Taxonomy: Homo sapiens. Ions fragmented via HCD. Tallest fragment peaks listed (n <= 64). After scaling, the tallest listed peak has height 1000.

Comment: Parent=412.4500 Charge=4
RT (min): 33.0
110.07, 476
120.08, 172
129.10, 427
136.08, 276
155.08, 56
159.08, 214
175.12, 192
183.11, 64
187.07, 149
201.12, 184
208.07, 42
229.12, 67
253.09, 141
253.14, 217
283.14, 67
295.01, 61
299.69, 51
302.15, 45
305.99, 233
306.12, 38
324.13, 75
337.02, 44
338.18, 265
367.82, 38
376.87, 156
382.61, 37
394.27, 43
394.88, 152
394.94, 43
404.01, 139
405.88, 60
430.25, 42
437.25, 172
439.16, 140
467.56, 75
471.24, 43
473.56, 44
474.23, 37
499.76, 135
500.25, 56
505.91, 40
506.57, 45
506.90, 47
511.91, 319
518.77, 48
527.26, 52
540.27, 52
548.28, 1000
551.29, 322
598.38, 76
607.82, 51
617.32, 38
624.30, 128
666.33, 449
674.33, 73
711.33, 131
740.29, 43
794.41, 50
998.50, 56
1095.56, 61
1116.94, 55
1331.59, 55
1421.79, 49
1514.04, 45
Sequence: LDADHPGFKDNVYR 0.90
Monoisotopic mass: 1645.7849 Da
Precursor mass error: -8.5 ppm
Neutral mass: 1645.771 Da
Peak assignments: 548.28 [y9^2+], 110.07 [immonium H], 666.33 [y5], 551.29 [y4], 511.91 [y13^3+], 136.08 [immonium Y], 338.18 [y2], 159.08 [int DA-CO], 175.12 [y1], 201.12 [a2], 437.25 [y3], 120.08 [immonium F], 187.07 [int DA], 253.09 [int DH], 439.16 [int DADH], 499.76 [y8^2+], 324.13 [int ADH], 674.33 [y11^2+], 229.12 [b2], 1095.56 [y9], 998.50 [y8], 155.08 [int PG], 794.41 [y6], 302.15 [int PGF], 473.56 [y12^3+]